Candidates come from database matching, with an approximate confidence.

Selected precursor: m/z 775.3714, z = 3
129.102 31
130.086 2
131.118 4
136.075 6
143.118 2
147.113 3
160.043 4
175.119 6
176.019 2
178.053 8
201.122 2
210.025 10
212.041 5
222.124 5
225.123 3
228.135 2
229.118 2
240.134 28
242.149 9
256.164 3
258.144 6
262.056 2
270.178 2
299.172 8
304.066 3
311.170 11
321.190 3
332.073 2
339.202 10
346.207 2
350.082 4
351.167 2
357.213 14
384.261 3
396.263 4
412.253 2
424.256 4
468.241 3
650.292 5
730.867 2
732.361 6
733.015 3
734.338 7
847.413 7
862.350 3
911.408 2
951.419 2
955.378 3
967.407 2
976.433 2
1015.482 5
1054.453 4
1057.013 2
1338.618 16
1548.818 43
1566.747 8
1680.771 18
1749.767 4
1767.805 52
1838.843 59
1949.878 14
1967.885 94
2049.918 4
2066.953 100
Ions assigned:
175.12: y1 +R
847.41: y6
1338.62: y11
734.34: y12++ +E
1680.77: y14 +NV
1767.81: y15 +S
1838.84: y16 +A
1967.89: y17 +E
2066.95: y18 +V
258.14: b2 +EK
357.21: b3 +V
911.41: y16-NH3++
1949.88: y17-H2O
2049.92: y18-NH3
240.13: b2-H2O
339.20: b3-H2O
468.24: b4-H2O
201.12: int. VE-CO
229.12: int. VE
Likeliest peptide: EKVEASNVEGATFDRVC[+57.0215]QER
Confidence in the match: 99%
Mods: carbamidomethylation on C17
Calculated monoisotopic mass: 2323.0863 Da
Error: +2.6 ppm
Backbone bonds with an ion: 9 of 19
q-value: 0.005
Observed mass: 2323.092 Da
Order taken from the database: E1-K2, N7-V8, G10-D14, R15-E19

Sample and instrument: The protease here was trypsin. Peaks come from MaxQuant's processed lists, in which most multiply charged fragments are given as 1+.